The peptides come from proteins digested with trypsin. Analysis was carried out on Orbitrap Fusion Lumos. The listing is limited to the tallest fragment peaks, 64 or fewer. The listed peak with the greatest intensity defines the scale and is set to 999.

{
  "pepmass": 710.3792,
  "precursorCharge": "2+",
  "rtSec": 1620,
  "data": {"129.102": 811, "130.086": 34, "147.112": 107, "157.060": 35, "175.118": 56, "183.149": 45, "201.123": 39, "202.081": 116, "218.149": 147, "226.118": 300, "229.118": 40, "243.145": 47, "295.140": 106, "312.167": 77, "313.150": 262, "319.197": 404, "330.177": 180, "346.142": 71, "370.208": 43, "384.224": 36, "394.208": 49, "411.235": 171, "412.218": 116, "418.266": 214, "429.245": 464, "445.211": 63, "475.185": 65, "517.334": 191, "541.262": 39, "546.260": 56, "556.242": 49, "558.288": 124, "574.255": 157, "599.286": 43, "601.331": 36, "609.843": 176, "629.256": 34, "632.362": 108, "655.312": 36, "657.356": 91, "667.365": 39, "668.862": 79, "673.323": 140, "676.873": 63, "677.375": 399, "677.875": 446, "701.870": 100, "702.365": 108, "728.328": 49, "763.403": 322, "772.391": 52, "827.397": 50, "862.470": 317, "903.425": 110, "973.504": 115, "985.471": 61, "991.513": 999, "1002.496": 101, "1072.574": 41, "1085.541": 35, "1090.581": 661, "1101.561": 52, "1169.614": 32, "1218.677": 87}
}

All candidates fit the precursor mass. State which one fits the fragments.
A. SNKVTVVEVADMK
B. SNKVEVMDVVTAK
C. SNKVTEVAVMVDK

SNKVEVMDVVTAK, candidate B. Compare the matched b and y ions: 8 for A, 20 for B and 8 for C.

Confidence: firm
Assigned peaks: [(129.10, "y1-H2O"), (130.09, "y1-NH3"), (147.11, "y1"), (201.12, "y2-NH3"), (202.08, "b2"), (218.15, "y2"), (229.12, "internal VE"), (243.15, "internal NK"), (312.17, "b3-H2O"), (313.15, "b3-NH3"), (319.20, "y3"), (330.18, "b3"), (346.14, "internal VMD"), (411.24, "b4-H2O"), (412.22, "b4-NH3"), (418.27, "y4"), (429.25, "b4"), (445.21, "internal VMDV"), (475.19, "internal EVMD"), (517.33, "y5"), (541.26, "b5-NH3"), (558.29, "b5"), (601.33, "y11-NH3^2+"), (609.84, "y11^2+"), (632.36, "y6"), (657.36, "b6"), (701.87, "parent-NH3^2+"), (702.37, "parent-NH3^2+ iso1"), (763.40, "y7"), (862.47, "y8"), (903.43, "b8"), (973.50, "y9-H2O"), (985.47, "b9-NH3"), (991.51, "y9"), (1002.50, "b9"), (1072.57, "y10-H2O"), (1090.58, "y10"), (1101.56, "b10"), (1218.68, "y11")]